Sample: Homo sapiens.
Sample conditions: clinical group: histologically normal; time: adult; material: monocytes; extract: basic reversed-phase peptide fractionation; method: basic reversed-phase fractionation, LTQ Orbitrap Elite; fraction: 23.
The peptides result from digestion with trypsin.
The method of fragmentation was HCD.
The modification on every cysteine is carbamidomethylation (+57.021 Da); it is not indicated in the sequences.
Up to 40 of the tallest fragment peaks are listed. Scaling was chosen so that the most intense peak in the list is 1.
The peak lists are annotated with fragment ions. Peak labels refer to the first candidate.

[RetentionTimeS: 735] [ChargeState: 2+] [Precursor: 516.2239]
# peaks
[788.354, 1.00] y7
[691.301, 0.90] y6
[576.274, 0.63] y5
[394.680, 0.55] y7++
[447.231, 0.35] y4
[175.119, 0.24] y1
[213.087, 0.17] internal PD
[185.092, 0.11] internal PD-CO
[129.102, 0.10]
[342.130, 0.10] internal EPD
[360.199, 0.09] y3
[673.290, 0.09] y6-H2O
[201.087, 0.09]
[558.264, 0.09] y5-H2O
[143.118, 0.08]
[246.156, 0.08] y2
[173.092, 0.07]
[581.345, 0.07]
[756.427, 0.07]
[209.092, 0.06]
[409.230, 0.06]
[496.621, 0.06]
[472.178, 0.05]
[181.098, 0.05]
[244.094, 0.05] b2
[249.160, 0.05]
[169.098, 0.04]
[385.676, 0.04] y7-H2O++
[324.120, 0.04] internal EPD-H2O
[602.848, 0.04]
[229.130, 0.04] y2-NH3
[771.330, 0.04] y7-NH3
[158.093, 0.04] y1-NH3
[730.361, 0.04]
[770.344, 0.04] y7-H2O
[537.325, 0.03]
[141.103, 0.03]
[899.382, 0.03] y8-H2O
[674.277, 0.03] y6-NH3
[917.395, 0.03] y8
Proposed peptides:
#1 [Carbamyl]-AEPDESNAR | 99%
Formula: C39H62N14O19; Monoisotopic mass: 1030.4316 Da; Mass error: +1.6 ppm; Precursor neutral mass: 1030.433 Da